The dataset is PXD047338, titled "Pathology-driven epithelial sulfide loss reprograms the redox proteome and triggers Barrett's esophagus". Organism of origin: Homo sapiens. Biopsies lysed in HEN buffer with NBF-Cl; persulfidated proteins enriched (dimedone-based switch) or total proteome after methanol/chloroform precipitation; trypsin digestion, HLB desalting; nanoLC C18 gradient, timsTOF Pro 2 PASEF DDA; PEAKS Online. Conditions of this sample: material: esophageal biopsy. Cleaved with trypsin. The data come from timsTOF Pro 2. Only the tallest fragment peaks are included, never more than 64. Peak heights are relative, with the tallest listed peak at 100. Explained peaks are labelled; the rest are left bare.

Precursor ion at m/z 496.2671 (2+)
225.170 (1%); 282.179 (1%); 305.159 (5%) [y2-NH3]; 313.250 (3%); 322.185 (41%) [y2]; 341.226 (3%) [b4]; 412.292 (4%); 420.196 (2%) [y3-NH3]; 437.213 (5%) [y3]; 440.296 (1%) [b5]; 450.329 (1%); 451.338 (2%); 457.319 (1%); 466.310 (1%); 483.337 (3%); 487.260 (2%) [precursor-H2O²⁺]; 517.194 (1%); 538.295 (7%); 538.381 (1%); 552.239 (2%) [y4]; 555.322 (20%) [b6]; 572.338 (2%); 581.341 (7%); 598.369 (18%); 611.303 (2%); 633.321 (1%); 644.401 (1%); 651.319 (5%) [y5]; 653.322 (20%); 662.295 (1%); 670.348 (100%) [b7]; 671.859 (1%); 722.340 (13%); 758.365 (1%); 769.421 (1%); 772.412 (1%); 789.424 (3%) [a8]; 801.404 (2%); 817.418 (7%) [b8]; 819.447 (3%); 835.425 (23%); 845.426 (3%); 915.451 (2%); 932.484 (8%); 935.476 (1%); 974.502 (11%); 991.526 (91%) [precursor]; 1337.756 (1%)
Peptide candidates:
1) GGLLVDDFR | strong, 95%
Mods: none; Error: +6.2 ppm; From protein: Junctophilin-3 (JPH3, Q8WXH2); Protein positions: 549-557; Taxon: Homo sapiens; Measured neutral mass: 990.520 Da; Order taken from the database: G1-L4